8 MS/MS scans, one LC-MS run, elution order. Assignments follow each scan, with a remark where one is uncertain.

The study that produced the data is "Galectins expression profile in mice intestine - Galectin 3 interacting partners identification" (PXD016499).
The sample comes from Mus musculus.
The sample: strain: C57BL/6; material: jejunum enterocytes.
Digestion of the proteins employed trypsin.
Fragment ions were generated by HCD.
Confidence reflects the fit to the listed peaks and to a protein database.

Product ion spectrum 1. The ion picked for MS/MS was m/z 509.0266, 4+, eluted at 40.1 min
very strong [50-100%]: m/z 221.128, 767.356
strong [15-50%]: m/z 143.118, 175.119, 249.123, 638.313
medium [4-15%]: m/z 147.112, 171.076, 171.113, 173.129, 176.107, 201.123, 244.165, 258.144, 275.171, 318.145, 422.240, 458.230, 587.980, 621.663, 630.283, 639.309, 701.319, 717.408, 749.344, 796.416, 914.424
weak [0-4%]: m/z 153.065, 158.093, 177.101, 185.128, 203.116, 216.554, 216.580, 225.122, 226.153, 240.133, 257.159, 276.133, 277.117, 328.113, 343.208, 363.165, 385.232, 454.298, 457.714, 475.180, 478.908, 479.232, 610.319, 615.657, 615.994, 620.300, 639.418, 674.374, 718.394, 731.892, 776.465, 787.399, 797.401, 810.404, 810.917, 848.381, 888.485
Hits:
* GITGIEDKE(cam)AWHGKPLPK, probability 0.40
* GITGIEDK(cam)EAWHGKPLPK, probability 0.10
* GITGIEDKEAWH(cam)GKPLPK, probability 0.10
* GITGIED(cam)KEAWHGKPLPK, probability 0.05
The fragments leave the site open.
Observed mass: 2032.077 Da
Fragment assignments for the first candidate:
mz,ion
147.112,y1
244.165,y2
454.298,y4
639.418,y6
776.465,y7
674.374,y11^2+
731.892,y12^2+
796.416,y13^2+
587.980,y15^3+
621.663,y16^3+
171.113,b2
226.153,y2-H2O
787.399,y13-H2O^2+
797.401,b8-NH3
620.300,b11-H2O^2+
143.118,a2

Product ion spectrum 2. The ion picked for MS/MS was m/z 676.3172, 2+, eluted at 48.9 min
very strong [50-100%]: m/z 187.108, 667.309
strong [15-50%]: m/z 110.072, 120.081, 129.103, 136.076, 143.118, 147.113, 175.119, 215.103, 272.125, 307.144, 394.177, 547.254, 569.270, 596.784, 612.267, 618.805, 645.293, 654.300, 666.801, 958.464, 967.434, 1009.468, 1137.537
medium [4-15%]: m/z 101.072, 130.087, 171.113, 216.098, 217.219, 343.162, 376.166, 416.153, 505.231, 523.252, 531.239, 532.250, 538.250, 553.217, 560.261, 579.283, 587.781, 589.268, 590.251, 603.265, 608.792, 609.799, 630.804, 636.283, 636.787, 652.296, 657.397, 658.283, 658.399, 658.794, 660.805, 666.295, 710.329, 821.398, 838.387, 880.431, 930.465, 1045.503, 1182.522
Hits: none found
Observed mass: 1350.620 Da

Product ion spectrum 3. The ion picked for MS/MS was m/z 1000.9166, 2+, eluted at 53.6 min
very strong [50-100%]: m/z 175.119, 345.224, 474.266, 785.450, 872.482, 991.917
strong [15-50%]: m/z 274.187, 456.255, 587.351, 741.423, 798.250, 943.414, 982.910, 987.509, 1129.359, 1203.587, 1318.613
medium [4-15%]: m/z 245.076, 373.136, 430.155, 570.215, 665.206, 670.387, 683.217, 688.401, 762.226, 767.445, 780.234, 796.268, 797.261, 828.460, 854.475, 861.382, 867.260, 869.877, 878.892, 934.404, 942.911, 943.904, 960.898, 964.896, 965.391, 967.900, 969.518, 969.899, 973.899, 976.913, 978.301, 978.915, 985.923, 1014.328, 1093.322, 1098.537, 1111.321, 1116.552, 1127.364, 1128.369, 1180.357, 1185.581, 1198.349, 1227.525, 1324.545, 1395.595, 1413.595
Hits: unknown
Observed mass: 1999.819 Da

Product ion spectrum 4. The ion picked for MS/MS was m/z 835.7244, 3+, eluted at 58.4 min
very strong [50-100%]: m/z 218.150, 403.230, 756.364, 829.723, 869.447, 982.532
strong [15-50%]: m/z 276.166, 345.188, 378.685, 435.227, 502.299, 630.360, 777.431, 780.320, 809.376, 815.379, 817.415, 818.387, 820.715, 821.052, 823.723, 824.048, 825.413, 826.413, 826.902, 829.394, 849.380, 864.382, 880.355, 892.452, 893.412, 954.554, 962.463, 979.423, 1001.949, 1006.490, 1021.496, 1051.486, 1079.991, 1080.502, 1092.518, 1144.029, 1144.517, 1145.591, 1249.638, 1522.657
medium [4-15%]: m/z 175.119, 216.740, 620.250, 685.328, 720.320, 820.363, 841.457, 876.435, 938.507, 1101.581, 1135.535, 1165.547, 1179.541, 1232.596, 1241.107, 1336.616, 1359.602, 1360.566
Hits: unknown
Observed mass: 2504.151 Da

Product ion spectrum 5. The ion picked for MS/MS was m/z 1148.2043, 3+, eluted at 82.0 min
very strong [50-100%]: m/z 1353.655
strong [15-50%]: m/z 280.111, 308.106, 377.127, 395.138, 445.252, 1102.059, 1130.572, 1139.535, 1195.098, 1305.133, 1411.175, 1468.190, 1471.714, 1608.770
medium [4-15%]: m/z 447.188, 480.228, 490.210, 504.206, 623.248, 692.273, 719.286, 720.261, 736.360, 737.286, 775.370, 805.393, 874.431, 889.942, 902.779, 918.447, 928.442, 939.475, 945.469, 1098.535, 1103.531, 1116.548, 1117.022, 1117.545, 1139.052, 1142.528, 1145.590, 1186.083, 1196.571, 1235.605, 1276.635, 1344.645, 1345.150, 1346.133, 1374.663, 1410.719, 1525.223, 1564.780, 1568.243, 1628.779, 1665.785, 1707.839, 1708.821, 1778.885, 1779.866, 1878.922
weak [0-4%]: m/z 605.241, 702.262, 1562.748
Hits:
* C(cam)FSIDNPGYEPE(cam)VVAVHPGGDTVAVGGTDGNVR, probability 0.45
* C(cam)FSIDNPGYE(cam)PEVVAVHPGGDTVAVGGTDGNVR, probability 0.25
The fragments leave the site open.
Observed mass: 3441.591 Da
Fragment assignments for the first candidate:
mz,ion
445.252,y4
775.370,y8
874.431,y9
945.469,y10
1145.590,y12
1374.663,y15
1471.714,y16
736.360,y16^2+
1608.770,y17
1707.839,y18
1778.885,y19
889.942,y19^2+
939.475,y20^2+
1130.572,y23^2+
1195.098,y24^2+
1276.635,y25^2+
1305.133,y26^2+
1353.655,y27^2+
1468.190,y29^2+
1568.243,y31^2+
308.106,b2
395.138,b3
623.248,b5
737.286,b6
928.442,y10-NH3
1186.083,y24-H2O^2+
1344.645,y27-H2O^2+
1345.150,y27-NH3^2+
377.127,b3-H2O
490.210,b4-H2O
605.241,b5-H2O
719.286,b6-H2O
720.261,b6-NH3
280.111,a2
1142.528,precursor-NH3^3+
447.188,internal PGYE

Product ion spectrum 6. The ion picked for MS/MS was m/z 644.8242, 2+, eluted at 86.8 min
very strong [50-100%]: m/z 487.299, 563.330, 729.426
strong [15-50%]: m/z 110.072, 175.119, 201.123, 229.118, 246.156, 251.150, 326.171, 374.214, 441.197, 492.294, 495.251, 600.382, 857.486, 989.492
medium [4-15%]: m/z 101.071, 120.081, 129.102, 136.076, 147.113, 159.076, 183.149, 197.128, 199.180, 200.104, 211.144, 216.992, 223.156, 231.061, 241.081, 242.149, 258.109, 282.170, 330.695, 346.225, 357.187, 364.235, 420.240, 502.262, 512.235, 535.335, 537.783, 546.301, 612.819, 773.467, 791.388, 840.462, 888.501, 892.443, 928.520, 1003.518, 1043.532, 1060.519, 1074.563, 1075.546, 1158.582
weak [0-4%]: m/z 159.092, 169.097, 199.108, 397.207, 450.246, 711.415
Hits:
* N(deam)LAPTWEELSK, probability 0.70
Observed mass: 1287.634 Da
Fragment assignments:
mz,ion
147.113,y1
791.388,y6
892.443,y7
989.492,y8
495.251,y8^2+
1060.519,y9
229.118,b2
397.207,b4
129.102,y1-H2O
201.123,a2
159.092,imm W

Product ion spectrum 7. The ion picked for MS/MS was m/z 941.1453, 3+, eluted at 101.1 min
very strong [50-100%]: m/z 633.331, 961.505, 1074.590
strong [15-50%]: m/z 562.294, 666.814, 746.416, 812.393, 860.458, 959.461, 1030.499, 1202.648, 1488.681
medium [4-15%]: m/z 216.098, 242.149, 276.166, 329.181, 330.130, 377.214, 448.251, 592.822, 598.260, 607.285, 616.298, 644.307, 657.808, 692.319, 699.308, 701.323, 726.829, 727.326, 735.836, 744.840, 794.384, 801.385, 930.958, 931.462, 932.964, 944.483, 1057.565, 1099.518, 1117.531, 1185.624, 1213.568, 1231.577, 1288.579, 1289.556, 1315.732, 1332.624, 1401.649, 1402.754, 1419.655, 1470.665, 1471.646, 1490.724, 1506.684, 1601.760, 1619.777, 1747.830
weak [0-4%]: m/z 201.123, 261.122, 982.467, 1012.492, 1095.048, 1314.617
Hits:
* (ac)-FAAEHTIFASNTSSLQITNIANATTR, probability 0.55
Observed mass: 2820.414 Da
Fragment assignments:
mz,ion
276.166,y2
377.214,y3
448.251,y4
562.294,y5
633.331,y6
746.416,y7
860.458,y8
961.505,y9
1074.590,y10
1202.648,y11
1315.732,y12
1402.754,y13
261.122,b2
598.260,b5
699.308,b6
812.393,b7
959.461,b8
1030.499,b9
1117.531,b10
1231.577,b11
1332.624,b12
666.814,b12^2+
1419.655,b13
1506.684,b14
1619.777,b15
1747.830,b16
930.958,b17^2+
1095.048,b20^2+
944.483,y9-NH3
1057.565,y10-NH3
1185.624,y11-NH3
592.822,y11-H2O^2+
794.384,b7-H2O
1012.492,b9-H2O
1099.518,b10-H2O
1213.568,b11-H2O
607.285,b11-H2O^2+
1314.617,b12-H2O
657.808,b12-H2O^2+
1401.649,b13-H2O
701.323,b13-H2O^2+
1488.681,b14-H2O
744.840,b14-H2O^2+
1601.760,b15-H2O
801.385,b15-H2O^2+
931.462,a8
201.123,internal SL
216.098,internal NT
242.149,internal LQ
329.181,internal SLQ

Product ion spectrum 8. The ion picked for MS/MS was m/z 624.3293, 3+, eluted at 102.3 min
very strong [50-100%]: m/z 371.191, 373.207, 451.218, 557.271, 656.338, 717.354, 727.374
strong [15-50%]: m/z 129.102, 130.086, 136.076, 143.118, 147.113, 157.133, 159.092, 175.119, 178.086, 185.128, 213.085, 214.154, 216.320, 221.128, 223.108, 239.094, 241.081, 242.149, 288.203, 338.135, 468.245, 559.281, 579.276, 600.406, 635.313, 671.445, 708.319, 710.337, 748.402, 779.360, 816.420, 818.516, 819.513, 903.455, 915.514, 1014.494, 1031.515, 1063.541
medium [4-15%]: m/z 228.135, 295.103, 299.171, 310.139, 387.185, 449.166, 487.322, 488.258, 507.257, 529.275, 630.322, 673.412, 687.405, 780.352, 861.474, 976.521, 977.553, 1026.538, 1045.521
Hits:
* (cam)-LAEWVAIQSVSAWPEK, probability 0.70
Observed mass: 1869.966 Da
Fragment assignments:
mz,ion
147.113,y1
373.207,y3
559.281,y4
630.322,y5
717.354,y6
816.420,y7
903.455,y8
1031.515,y9
242.149,b2
371.191,b3
557.271,b4
656.338,b5
727.374,b6
129.102,y1-H2O
130.086,y1-NH3
1014.494,y9-NH3
507.257,y9-H2O^2+
143.118,a1
214.154,a2
529.275,a4
157.133,internal AI-CO
185.128,internal AI
159.092,imm W